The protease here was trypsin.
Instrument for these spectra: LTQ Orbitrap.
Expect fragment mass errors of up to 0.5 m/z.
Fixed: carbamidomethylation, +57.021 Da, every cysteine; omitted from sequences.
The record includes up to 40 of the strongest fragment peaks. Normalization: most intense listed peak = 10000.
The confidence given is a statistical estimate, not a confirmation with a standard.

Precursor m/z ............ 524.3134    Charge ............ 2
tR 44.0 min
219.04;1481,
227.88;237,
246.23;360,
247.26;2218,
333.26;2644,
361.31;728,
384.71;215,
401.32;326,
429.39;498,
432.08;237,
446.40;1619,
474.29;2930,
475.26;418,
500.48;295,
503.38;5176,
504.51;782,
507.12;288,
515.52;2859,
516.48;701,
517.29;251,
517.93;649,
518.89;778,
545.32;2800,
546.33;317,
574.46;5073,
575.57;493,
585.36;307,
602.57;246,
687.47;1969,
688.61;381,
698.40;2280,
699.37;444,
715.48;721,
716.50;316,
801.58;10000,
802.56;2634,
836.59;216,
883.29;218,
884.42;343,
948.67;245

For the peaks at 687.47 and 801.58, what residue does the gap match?
gap=114.11; residue=asparagine (N); residue mass=114.04

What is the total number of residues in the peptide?
Residue count: 10.

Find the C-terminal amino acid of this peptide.
Lysine (K)

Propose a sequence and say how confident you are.
VFNLAGLSVK - 99%

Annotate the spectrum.
246.23  y2
446.40  y4
503.38  y5
574.46  y6
687.47  y7
801.58  y8
401.32  y8++
948.67  y9
247.26  b2
361.31  b3
474.29  b4
545.32  b5
715.48  b7
429.39  y4-NH3
585.36  b6-NH3
698.40  b7-NH3
333.26  y3 or a3
515.52  p-H2O++
475.26  b4 isotope
504.51  y5 isotope
546.33  b5 isotope
575.57  y6 isotope
688.61  y7 isotope
699.37  b7-NH3 isotope
716.50  b7 isotope

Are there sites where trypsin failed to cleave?
The peptide contains none.

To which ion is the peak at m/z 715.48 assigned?
m/z 715.48 = b7; the first 7 residues (VFNLAGL), charge 1+.

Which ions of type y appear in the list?
y2, y4, y5, y6, y7, y8 and y9.

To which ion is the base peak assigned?
m/z 801.58 is due to y8, that is, the last 8 residues (NLAGLSVK), charge 1+.